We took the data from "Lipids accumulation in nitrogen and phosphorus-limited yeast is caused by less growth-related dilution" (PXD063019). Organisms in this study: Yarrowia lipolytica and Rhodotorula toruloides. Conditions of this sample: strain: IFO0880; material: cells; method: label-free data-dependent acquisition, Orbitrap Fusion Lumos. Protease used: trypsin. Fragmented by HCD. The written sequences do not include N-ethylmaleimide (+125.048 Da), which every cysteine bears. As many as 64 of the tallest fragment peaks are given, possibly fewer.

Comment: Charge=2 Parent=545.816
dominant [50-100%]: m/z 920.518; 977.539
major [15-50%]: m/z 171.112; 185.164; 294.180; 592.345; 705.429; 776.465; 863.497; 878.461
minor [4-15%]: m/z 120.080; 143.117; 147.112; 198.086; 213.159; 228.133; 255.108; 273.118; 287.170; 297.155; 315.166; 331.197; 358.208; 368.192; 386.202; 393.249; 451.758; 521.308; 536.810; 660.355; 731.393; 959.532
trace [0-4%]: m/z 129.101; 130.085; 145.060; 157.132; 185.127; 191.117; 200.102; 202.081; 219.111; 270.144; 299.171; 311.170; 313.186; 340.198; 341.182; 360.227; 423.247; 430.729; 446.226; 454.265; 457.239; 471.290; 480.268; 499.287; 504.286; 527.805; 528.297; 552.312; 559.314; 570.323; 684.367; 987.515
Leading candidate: LGGSALAQVFK, probability 99%
PTMs: none | Calculated mass: 1089.6182 Da | Matched intensity: 77% | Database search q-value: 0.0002
Marked peaks: 977.539 -> y10, 920.518 -> y9, 592.345 -> y5, 705.429 -> y6, 776.465 -> y7, 171.112 -> b2, 294.180 -> y2, 863.497 -> y8, 228.133 -> b3, 143.117 -> a2, 386.202 -> b5, 521.308 -> y4, 358.208 -> a5, 147.112 -> y1, 393.249 -> y3, 536.810 -> precursor-H2O++, 368.192 -> b5-H2O, 297.155 -> b4-H2O, 315.166 -> b4, 120.080 -> Imm-F, 959.532 -> y10-H2O, 451.758 -> y9-H2O++, 273.118 -> internal GGSA, 287.170 -> a4, 471.290 -> a6, 313.186 -> internal LAQ, 480.268 -> y10-H2O++, 499.287 -> b6, 129.101 -> y1-H2O, 130.085 -> y1-NH3, 423.247 -> y8-H2O++, 299.171 -> internal AQV, 202.081 -> internal GGS, 145.060 -> internal GS, 504.286 -> y4-NH3, 200.102 -> internal AQ, 185.127 -> internal AL, 552.312 -> b7-H2O, 570.323 -> b7, 157.132 -> internal AL-CO